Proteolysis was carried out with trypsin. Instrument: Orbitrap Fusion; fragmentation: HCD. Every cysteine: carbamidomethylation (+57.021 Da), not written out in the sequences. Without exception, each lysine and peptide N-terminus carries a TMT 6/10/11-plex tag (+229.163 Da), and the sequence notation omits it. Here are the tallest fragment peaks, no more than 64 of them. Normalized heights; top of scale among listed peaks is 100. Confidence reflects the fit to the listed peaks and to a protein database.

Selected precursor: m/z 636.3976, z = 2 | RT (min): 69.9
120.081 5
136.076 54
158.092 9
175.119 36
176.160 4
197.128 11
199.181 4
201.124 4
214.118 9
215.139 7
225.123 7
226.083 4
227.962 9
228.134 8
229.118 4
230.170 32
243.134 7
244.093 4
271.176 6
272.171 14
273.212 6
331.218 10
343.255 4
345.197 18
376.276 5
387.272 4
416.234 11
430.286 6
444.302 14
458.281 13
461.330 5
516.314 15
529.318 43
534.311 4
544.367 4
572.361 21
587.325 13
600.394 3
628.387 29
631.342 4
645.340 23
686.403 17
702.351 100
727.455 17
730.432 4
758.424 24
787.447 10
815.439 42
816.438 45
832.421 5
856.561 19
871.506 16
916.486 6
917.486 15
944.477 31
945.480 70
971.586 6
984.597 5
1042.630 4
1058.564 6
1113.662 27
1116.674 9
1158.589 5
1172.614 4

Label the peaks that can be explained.
y1 +R = 175.119; y7 = 856.561; y8 +D = 971.586; b2 +AD = 416.234; b4 +TQ = 645.340; b5 +L = 758.424; b6 +L = 871.506; b7 +L = 984.597; y1-NH3 = 158.092; y2-NH3 = 271.176; a1 = 273.212; a5 = 730.432; tag ion = 230.170

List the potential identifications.
ADTQLLLLR
Posterior probability: 0.99

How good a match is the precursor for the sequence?
Referenced to the computed m/z of 636.3979, the error is -0.4 ppm.